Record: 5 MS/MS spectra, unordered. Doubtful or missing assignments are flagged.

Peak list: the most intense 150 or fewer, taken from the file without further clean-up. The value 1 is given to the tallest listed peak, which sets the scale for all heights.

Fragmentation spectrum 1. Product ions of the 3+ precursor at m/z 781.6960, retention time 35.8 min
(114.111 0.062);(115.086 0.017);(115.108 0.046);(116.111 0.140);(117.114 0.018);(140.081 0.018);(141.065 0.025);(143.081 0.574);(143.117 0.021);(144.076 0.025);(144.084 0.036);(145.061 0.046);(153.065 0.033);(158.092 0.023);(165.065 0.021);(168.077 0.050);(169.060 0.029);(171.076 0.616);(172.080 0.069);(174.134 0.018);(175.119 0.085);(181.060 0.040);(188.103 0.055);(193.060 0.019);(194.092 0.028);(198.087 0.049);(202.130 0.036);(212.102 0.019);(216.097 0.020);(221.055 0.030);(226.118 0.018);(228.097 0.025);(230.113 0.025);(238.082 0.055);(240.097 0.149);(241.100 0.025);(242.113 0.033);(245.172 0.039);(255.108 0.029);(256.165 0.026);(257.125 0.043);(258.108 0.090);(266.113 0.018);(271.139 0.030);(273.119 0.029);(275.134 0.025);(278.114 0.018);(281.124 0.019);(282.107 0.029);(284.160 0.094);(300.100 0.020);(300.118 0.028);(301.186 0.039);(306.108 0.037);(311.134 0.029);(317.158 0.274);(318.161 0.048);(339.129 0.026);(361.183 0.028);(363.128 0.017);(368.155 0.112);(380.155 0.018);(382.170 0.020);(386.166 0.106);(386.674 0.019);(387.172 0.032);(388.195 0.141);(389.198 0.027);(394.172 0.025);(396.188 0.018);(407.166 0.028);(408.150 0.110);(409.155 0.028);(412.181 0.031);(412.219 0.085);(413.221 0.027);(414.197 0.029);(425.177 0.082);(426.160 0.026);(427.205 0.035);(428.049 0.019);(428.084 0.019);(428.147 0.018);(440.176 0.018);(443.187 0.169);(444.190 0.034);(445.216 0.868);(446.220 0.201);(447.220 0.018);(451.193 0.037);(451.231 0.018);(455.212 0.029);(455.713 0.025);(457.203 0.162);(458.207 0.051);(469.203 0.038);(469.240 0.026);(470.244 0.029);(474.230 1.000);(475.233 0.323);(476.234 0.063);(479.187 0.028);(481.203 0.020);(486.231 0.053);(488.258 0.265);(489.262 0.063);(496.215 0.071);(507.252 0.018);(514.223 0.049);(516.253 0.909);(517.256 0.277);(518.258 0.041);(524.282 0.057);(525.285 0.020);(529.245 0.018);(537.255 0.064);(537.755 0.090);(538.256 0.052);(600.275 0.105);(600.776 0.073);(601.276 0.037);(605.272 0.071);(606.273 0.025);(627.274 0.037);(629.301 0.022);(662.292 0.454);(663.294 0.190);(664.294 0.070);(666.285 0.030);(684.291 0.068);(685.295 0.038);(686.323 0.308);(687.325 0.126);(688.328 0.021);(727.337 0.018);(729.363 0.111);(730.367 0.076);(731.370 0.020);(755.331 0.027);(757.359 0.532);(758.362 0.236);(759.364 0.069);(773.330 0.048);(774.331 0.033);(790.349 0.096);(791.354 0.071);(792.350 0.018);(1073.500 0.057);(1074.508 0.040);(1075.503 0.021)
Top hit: [iTRAQ4plex]-GDAGAP[Oxidation]GAP[Oxidation]GSQGAP[Oxidation]GLQGMP[Oxidation]GER, probability 75%; alternatively another sequence or form, probability 25%
Peak annotations: 175.119 is y1, 361.183 is y3, 474.230 is y4, 605.272 is y5, 662.292 is y6, 790.349 is y7, 1073.500 is y10, 537.255 is y10^2, 202.130 is b1, 317.158 is b2, 388.195 is b3, 445.216 is b4, 516.253 is b5, 629.301 is b6, 686.323 is b7, 757.359 is b8, 158.092 is y1-NH3, 457.203 is y4-NH3, 773.330 is y7-NH3, 386.674 is y7-H2O^2, 427.205 is b4-H2O, 174.134 is a1, 488.258 is a5, 729.363 is a8, 143.081 is P[Oxidation]G-CO internal, 145.061 is GS internal, 171.076 is P[Oxidation]G internal, 188.103 is SQ-CO internal, 198.087 is SQ-H2O internal, 216.097 is SQ internal, 240.097 is P[Oxidation]GS-H2O internal, 242.113 is GAP[Oxidation] internal, 255.108 is GSQ-H2O internal, 257.125 is QGA internal, 258.108 is P[Oxidation]GS internal, 273.119 is GSQ internal, 282.107 is P[Oxidation]GE-H2O internal, 284.160 is P[Oxidation]GL internal, 300.118 is P[Oxidation]GE internal, 386.166 is P[Oxidation]GSQ internal, 412.181 is P[Oxidation]GAP[Oxidation]G internal, 412.219 is P[Oxidation]GLQ internal, 443.187 is P[Oxidation]GSQG internal, 469.240 is P[Oxidation]GLQG internal, 514.223 is P[Oxidation]GSQGA internal, 114.111 is reporter ion, 115.108 is reporter ion, 116.111 is reporter ion, 117.114 is reporter ion, 144.084 is P[Oxidation]G-CO internal M+1, 172.080 is P[Oxidation]G internal M+1, 241.100 is P[Oxidation]GS-H2O internal M+1, 318.161 is b2 M+1, 387.172 is P[Oxidation]GSQ internal M+1, 389.198 is b3 M+1, 413.221 is P[Oxidation]GLQ internal M+1, 444.190 is P[Oxidation]GSQG internal M+1, 446.220 is b4 M+1, 447.220 is b4 M+2, 458.207 is y4-NH3 M+1, 475.233 is y4 M+1, 476.234 is y4 M+2, 489.262 is a5 M+1, 517.256 is b5 M+1, 518.258 is b5 M+2, 606.273 is y5 M+1, 663.294 is y6 M+1, 664.294 is y6 M+2, 687.325 is b7 M+1, 688.328 is b7 M+2, 730.367 is a8 M+1, 731.370 is a8 M+2, 758.362 is b8 M+1, 759.364 is b8 M+2, 774.331 is y7-NH3 M+1, 791.354 is y7 M+1, 792.350 is y7 M+2, 1074.508 is y10 M+1, 1075.503 is y10 M+2

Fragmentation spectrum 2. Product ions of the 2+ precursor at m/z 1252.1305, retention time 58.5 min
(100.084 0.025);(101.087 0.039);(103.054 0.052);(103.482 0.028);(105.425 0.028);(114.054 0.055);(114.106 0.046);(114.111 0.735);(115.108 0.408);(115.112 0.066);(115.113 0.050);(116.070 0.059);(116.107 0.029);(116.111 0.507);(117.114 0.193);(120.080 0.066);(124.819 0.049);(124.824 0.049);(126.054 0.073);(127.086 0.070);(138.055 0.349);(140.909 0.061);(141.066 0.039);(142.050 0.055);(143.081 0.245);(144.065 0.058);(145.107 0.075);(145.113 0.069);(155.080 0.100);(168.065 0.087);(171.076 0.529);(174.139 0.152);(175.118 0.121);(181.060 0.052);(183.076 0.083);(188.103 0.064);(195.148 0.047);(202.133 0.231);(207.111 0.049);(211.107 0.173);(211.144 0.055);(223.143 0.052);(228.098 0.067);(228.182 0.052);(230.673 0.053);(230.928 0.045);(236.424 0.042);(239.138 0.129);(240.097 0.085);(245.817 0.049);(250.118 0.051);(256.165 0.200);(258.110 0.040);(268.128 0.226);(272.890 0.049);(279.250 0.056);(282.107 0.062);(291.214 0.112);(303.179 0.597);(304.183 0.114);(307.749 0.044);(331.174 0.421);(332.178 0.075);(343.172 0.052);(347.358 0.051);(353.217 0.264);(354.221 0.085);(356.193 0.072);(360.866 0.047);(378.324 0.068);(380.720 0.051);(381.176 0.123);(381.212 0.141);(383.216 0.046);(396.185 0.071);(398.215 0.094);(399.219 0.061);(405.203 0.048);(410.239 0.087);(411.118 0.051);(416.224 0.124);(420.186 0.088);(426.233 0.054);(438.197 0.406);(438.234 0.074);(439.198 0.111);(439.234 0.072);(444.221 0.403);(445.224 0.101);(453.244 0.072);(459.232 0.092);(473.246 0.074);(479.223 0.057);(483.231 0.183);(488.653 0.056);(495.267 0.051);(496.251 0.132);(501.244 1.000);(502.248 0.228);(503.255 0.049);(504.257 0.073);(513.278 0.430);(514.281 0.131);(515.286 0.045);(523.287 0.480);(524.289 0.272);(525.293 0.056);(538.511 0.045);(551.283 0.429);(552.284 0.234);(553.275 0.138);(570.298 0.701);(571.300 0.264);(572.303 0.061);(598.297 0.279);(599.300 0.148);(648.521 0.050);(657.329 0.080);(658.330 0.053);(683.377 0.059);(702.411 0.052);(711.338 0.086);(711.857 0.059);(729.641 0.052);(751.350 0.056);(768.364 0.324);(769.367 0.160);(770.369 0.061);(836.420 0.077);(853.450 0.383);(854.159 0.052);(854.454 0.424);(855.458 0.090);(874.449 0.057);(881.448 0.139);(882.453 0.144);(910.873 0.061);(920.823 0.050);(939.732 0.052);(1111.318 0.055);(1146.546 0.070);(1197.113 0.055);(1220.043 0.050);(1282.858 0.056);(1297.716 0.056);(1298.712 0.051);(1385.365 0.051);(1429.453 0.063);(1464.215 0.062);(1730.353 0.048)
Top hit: [iTRAQ4plex]-GEP[Oxidation]GPP[Oxidation]GLP[Oxidation]GSVGSP[Oxidation]GVP[Oxidation]GIGPP[Oxidation]GAR, probability 75%; alternatively another sequence or form, probability 25%
Peak annotations: 175.118 is y1, 303.179 is y3, 416.224 is y4, 513.278 is y5, 570.298 is y6, 683.377 is y7, 853.450 is y9, 202.133 is b1, 331.174 is b2, 444.221 is b3, 501.244 is b4, 598.297 is b5, 711.338 is b6, 768.364 is b7, 881.448 is b8, 398.215 is y4-H2O, 496.251 is y5-NH3, 553.275 is y6-NH3, 836.420 is y9-NH3, 483.231 is b4-H2O, 174.139 is a1, 473.246 is a4, 127.086 is GP-CO internal, 143.081 is P[Oxidation]G-CO internal, 155.080 is GP internal, 171.076 is P[Oxidation]G internal, 211.107 is PP[Oxidation] internal, 240.097 is P[Oxidation]GS-H2O internal, 258.110 is P[Oxidation]GS internal, 268.128 is P[Oxidation]GP internal, 381.176 is P[Oxidation]GPP[Oxidation] internal, 381.212 is PP[Oxidation]GL internal, 438.197 is P[Oxidation]GPP[Oxidation]G internal, 438.234 is P[Oxidation]GIGP internal, 551.283 is P[Oxidation]GPP[Oxidation]GL internal, 145.107 is tag ion, 114.106 is reporter ion, 114.111 is reporter ion, 115.108 is reporter ion, 115.112 is reporter ion, 115.113 is reporter ion, 116.107 is reporter ion, 116.111 is reporter ion, 117.114 is reporter ion, 304.183 is y3 M+1, 332.178 is b2 M+1, 439.198 is P[Oxidation]GPP[Oxidation]G internal M+1, 445.224 is b3 M+1, 502.248 is b4 M+1, 503.255 is b4 M+2, 514.281 is y5 M+1, 515.286 is y5 M+2, 552.284 is P[Oxidation]GPP[Oxidation]GL internal M+1, 571.300 is y6 M+1, 572.303 is y6 M+2, 599.300 is b5 M+1, 769.367 is b7 M+1, 770.369 is b7 M+2, 882.453 is b8 M+1

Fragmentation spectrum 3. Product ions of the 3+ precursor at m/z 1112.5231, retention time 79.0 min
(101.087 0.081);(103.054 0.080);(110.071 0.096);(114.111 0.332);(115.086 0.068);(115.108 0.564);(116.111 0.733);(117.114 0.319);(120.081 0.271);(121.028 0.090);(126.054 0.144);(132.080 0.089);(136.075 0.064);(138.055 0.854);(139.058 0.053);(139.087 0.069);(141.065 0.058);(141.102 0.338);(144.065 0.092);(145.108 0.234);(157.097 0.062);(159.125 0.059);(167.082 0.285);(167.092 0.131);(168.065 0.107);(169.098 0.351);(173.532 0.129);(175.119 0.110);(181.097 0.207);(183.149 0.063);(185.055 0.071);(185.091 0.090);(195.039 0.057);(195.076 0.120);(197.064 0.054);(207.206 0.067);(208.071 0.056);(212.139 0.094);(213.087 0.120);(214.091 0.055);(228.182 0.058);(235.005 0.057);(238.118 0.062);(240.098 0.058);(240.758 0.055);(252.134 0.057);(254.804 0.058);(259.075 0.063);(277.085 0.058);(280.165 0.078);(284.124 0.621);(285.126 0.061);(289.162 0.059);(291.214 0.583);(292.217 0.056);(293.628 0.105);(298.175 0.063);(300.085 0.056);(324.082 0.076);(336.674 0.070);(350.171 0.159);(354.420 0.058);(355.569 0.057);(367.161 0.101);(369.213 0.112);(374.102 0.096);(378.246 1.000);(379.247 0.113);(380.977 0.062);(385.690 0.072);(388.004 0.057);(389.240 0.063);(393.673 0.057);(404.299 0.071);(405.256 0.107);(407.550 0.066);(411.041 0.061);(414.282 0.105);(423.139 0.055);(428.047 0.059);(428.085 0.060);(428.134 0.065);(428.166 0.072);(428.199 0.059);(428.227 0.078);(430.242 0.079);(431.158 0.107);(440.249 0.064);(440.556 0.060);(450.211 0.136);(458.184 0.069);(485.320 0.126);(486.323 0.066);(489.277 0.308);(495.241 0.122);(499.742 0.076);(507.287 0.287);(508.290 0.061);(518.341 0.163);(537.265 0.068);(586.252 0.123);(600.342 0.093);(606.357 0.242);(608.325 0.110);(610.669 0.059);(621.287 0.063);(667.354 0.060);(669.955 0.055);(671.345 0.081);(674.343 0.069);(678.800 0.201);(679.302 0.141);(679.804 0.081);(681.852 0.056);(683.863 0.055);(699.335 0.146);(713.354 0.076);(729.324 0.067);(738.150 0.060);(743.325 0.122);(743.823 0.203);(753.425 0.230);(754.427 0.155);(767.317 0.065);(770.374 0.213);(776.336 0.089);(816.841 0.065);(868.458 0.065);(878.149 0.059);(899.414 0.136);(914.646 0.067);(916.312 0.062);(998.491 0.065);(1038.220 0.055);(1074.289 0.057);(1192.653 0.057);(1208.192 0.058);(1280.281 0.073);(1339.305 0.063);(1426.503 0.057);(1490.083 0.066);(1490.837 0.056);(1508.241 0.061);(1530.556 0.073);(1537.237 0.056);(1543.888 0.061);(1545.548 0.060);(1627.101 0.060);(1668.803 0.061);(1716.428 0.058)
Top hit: [iTRAQ4plex]-SH[Carbamidomethyl]C[Carbamidomethyl]IAEVENDEM[Oxidation]PADLPSLAADFVESK[iTRAQ4plex], probability 70%; alternatively another sequence or form, probability 30%
Peak annotations: 291.214 is y1, 378.246 is y2, 507.287 is y3, 606.357 is y4, 753.425 is y5, 868.458 is y6, 586.252 is b3, 293.628 is b3^2, 699.335 is b4, 350.171 is b4^2, 770.374 is b5, 385.690 is b5^2, 899.414 is b6, 450.211 is b6^2, 998.491 is b7, 499.742 is b7^2, 621.287 is b9^2, 678.800 is b10^2, 743.325 is b11^2, 816.841 is b12^2, 489.277 is y3-H2O, 671.345 is a4, 280.165 is LPS-H2O internal, 284.124 is PAD internal, 298.175 is LPS internal, 369.213 is PSLA internal, 431.158 is M[Oxidation]PAD internal, 440.249 is PSLAA internal, 458.184 is VEND internal, 110.071 is imm H, 120.081 is imm F, 145.108 is tag ion, 114.111 is reporter ion, 115.108 is reporter ion, 116.111 is reporter ion, 117.114 is reporter ion, 285.126 is PAD internal M+1, 292.217 is y1 M+1, 379.247 is y2 M+1, 508.290 is y3 M+1, 679.302 is b10^2 M+1, 679.804 is b10^2 M+2, 743.823 is b11^2 M+1, 754.427 is y5 M+1

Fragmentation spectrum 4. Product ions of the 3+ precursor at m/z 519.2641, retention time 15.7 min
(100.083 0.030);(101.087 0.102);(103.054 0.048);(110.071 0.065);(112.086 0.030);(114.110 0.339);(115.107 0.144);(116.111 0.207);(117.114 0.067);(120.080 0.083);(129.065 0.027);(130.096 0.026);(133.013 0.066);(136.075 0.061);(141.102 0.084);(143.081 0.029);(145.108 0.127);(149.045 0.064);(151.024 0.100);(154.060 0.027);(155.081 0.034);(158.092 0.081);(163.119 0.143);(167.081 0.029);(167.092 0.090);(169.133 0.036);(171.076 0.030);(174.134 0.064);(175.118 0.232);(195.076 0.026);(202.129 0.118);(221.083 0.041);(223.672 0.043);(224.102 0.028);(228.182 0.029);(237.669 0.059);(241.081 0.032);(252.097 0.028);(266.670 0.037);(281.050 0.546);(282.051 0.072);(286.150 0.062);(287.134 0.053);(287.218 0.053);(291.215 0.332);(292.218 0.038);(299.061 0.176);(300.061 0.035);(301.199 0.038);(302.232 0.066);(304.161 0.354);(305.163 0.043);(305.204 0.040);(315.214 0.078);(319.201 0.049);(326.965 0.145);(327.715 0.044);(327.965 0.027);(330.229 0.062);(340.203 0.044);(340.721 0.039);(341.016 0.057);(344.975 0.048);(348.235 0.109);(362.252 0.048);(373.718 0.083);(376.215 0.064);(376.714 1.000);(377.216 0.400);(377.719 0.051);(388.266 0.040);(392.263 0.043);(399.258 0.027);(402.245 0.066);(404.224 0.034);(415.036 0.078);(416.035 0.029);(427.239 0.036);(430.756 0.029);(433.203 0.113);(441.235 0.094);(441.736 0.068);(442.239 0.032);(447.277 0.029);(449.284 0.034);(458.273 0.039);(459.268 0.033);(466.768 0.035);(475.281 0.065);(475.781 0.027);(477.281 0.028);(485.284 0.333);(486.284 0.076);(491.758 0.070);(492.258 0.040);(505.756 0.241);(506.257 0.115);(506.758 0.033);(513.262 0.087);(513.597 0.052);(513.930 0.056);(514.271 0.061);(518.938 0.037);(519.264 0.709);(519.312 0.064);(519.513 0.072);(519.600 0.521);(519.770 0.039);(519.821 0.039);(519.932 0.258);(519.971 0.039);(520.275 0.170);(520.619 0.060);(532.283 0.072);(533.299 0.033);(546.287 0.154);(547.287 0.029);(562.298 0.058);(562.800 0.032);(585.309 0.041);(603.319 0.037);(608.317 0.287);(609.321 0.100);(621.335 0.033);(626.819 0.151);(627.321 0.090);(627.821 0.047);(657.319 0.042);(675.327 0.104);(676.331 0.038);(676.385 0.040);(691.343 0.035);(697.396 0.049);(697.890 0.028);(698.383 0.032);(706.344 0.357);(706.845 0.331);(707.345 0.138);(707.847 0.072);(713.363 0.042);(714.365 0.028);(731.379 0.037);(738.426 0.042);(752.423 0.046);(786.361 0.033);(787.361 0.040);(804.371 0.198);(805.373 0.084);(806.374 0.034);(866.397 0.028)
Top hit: [iTRAQ4plex]-K[iTRAQ4plex]YD[Carbamidomethyl]EELEER, probability 70%; alternatively another sequence or form, probability 30%
Peak annotations: 175.118 is y1, 304.161 is y2, 433.203 is y3, 546.287 is y4, 675.327 is y5, 804.371 is y6, 752.423 is b3, 376.714 is b3^2, 441.235 is b4^2, 505.756 is b5^2, 562.298 is b6^2, 626.819 is b7^2, 691.343 is b8^2, 158.092 is y1-NH3, 286.150 is y2-H2O, 287.134 is y2-NH3, 657.319 is y5-H2O, 786.361 is y6-H2O, 787.361 is y6-NH3, 513.262 is parent-H2O^3, 519.264 is parent^3, 112.086 is imm R-NH3, 136.075 is imm Y, 145.108 is tag ion, 114.110 is reporter ion, 115.107 is reporter ion, 116.111 is reporter ion, 117.114 is reporter ion, 305.163 is y2 M+1, 377.216 is b3^2 M+1, 377.719 is b3^2 M+2, 441.736 is b4^2 M+1, 442.239 is b4^2 M+2, 506.257 is b5^2 M+1, 506.758 is b5^2 M+2, 513.597 is parent-H2O^3 M+1, 513.930 is parent-H2O^3 M+2, 519.600 is parent^3 M+1, 519.932 is parent^3 M+2, 547.287 is y4 M+1, 562.800 is b6^2 M+1, 627.321 is b7^2 M+1, 627.821 is b7^2 M+2, 676.331 is y5 M+1, 805.373 is y6 M+1, 806.374 is y6 M+2

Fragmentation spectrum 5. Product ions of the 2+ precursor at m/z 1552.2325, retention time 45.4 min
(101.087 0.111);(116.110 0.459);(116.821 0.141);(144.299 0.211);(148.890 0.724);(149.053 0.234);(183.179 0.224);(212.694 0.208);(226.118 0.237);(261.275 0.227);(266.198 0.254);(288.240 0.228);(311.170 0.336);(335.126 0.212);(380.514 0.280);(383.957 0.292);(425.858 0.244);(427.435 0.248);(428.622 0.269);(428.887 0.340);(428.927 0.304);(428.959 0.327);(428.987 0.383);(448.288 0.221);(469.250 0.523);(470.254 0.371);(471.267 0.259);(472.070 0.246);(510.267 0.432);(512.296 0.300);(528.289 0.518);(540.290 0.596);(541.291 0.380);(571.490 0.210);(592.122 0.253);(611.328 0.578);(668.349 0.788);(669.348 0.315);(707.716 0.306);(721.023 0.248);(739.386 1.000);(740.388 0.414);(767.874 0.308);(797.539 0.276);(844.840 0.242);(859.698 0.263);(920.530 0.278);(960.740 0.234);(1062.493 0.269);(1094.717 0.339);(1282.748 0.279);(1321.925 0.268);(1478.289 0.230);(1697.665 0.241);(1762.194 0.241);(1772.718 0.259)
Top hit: [iTRAQ4plex]-GPP[Oxidation]GAAGAP[Oxidation]GPQGFQGPAGEP[Oxidation]GEP[Oxidation]GQTGPAGAR, probability 25%; alternatively another sequence or form, probability 75%
Peak annotations: 471.267 is y5, 528.289 is y6, 469.250 is b4, 540.290 is b5, 611.328 is b6, 668.349 is b7, 739.386 is b8, 512.296 is a5, 226.118 is GPA internal, 116.110 is reporter ion, 541.291 is b5 M+1, 669.348 is b7 M+1, 740.388 is b8 M+1

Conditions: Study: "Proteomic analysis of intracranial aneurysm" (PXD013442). Species: Homo sapiens. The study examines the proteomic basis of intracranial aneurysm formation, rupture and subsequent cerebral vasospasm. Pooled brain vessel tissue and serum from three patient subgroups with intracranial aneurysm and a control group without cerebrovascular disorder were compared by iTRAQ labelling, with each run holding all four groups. Sample conditions: material: brain vessel tissue; groups in itraq mix: control and three intracranial aneurysm subgroups (pooled). Protein digestion was performed with trypsin. The instrument in this experiment was LTQ Orbitrap; ions were fragmented by HCD.